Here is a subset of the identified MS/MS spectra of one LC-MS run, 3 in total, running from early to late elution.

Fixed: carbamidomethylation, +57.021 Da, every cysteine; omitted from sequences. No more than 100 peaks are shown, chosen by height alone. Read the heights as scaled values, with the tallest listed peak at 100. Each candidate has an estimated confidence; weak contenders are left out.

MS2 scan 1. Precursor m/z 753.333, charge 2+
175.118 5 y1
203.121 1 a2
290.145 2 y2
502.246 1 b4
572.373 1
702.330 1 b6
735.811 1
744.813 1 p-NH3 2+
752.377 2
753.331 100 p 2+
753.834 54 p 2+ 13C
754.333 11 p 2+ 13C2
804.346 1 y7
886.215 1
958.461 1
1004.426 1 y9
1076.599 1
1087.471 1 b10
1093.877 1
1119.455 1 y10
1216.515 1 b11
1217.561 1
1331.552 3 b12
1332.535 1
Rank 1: MVRDAEANAEEDR - 99%

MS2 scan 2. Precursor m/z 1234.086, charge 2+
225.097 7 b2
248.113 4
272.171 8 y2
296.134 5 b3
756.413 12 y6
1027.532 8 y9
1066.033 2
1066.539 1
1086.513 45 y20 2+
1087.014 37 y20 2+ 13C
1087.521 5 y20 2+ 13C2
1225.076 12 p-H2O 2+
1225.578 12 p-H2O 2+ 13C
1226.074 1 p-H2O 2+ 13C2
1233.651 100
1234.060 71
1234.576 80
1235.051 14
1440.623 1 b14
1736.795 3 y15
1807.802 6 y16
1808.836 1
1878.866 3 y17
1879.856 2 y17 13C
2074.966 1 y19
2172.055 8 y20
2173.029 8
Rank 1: HSAPPVAASQYSEDGVDWQAVPR - 90%

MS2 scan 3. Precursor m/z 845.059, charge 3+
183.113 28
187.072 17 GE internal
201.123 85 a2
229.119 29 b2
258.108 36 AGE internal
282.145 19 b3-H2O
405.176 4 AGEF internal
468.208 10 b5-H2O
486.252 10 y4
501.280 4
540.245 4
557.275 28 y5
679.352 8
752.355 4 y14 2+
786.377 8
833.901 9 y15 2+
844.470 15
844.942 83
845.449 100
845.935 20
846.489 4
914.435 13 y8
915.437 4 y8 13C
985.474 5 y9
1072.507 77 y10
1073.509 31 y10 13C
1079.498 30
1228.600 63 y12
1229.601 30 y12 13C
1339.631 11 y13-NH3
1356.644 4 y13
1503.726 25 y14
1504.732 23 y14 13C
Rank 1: EVAGEFAYYFQGVSADELAHAMK - 90%

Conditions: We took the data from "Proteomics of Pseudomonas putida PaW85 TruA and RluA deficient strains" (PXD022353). The sample material stems from Pseudomonas putida KT2440. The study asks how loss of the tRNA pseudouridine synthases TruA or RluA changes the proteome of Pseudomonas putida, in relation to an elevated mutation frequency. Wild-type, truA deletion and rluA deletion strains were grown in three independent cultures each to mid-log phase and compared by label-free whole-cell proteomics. The sample: strain: PaW85 (KT2440 isogenic); material: whole cells; genotype: wild type; medium: M9 glucose + casamino acids; time: mid-log phase. Protease used: trypsin. The mass spectrometer was LTQ Orbitrap XL.